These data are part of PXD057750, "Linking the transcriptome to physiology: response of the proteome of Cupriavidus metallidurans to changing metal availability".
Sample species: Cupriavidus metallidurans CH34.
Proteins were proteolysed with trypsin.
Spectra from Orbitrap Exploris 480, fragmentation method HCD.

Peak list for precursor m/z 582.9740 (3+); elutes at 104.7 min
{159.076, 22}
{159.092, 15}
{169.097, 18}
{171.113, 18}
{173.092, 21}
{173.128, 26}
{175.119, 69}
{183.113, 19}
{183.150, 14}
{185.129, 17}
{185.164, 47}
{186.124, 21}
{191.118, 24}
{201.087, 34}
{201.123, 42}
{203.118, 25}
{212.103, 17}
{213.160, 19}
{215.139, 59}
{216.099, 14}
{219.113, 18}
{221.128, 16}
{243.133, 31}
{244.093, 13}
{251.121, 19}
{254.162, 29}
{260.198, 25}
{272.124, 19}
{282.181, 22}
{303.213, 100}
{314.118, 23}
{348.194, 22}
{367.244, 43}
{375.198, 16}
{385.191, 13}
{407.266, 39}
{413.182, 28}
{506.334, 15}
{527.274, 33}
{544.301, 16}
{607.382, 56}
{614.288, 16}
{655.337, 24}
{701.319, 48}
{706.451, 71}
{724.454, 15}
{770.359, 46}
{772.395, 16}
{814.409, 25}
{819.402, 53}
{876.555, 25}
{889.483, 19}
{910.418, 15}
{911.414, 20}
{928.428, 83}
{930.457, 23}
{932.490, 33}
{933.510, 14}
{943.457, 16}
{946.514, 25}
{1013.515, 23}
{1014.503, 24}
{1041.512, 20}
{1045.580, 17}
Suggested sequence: LESAAETLLGALC(cam)N(deam)KR
Match confidence: 60%
Also possible: other [40%]
Peaks accounted for:
175.119,y1
215.139,a2
243.133,b2
272.124,internal-AAE
303.213,y2
819.402,y7
932.490,y8
1045.580,y9